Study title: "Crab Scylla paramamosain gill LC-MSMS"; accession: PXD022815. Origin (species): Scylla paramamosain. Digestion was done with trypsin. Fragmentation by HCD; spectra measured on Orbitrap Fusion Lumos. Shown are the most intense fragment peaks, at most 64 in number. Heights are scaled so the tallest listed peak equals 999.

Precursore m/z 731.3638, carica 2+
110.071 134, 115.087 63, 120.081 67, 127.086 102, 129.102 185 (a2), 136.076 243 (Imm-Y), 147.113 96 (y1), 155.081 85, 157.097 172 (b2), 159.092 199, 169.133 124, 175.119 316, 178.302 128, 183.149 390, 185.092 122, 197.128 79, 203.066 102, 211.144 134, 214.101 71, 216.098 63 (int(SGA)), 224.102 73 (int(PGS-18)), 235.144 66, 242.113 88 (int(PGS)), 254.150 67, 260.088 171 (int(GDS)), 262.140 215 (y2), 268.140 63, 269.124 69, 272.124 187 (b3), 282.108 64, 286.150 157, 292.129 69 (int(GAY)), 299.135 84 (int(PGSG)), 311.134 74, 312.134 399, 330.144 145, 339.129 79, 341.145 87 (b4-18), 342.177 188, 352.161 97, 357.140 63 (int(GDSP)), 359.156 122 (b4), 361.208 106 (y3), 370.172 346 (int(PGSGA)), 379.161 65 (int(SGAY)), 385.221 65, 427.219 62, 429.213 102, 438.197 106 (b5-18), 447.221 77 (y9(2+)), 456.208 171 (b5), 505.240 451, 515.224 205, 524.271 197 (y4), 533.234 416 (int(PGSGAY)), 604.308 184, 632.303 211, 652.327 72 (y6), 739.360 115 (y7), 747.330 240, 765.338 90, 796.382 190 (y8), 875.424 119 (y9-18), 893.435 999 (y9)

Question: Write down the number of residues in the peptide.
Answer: It contains 15 residues.

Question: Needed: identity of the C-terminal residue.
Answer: K, that is, lysine.

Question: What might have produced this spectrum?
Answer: VGDSPIPGSGAYVDK, 99%

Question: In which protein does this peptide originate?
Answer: N(4)-(beta-N-acetylglucosaminyl)-L-asparaginase (O3P69_010839, A0AAW0TFI1), residues 249 to 263; the same sequence is also encoded elsewhere (other genes: 1).

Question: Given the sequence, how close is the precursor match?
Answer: The theoretical m/z is 731.3646, which gives an error of -1.1 ppm.

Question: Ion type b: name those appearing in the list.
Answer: b2, b3, b4 and b5.